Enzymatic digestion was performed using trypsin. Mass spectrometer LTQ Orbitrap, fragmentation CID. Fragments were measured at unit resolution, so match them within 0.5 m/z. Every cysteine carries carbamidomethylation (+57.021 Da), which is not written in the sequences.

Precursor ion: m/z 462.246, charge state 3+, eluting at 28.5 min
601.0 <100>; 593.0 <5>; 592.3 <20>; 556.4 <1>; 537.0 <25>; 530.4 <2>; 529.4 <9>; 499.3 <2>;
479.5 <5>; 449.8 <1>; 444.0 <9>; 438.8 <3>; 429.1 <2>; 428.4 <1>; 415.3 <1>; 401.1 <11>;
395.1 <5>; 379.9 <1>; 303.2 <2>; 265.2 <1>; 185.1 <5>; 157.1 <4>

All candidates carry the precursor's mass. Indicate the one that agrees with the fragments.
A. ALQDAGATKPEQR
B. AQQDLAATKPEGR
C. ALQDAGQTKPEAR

A

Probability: 0.99
Peak annotations:
| m/z | ion |
|---|---|
| 529.4 | y_4 |
| 444.0 | y_8 2+ |
| 479.5 | y_9 2+ |
| 537.0 | y_10 2+ |
| 601.0 | y_11 2+ |
| 401.1 | y_11 3+ |
| 438.8 | y_12 3+ |
| 185.1 | b_2 |
| 530.4 | y_4 M+1 |